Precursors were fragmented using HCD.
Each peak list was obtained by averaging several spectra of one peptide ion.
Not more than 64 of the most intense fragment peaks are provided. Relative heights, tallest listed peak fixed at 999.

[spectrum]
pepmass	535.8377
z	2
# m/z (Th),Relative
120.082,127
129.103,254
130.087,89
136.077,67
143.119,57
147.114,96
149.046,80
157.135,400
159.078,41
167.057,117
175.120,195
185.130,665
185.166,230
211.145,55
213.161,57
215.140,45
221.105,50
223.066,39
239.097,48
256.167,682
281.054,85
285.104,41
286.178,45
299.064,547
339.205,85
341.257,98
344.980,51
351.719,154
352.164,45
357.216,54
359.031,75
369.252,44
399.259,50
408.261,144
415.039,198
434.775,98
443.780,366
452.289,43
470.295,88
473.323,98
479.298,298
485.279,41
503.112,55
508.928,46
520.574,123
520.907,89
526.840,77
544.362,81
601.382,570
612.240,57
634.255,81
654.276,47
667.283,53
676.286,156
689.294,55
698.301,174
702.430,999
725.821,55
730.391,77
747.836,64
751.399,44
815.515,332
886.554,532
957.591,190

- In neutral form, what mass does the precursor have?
  1069.661 Da, where the mass equals 2 times (m/z − 1.00728).

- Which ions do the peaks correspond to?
  175.120 -> y1 +R, 473.323 -> y4 +GIK, 544.362 -> y5 +A, 601.382 -> y6 +G, 702.430 -> y7 +T, 351.719 -> y7++, 815.515 -> y8 +L, 408.261 -> y8++, 886.554 -> y9 +A, 443.780 -> y9++, 957.591 -> y10 +A, 479.298 -> y10++, 185.130 -> b2 +IA, 256.167 -> b3 +A, 369.252 -> b4 +L, 470.295 -> b5 +T, 434.775 -> y9-H2O++, 452.289 -> b5-H2O, 157.135 -> a2, 341.257 -> a4, 526.840 -> precursor-H2O++, 159.078 -> TG internal, 215.140 -> LT internal, 286.178 -> ALT internal, 357.216 -> AALT internal

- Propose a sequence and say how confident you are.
  IAALTGAGIKR
Probability: 0.99

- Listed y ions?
  y1, y4, y5, y6, y7, y8, y9 and y10.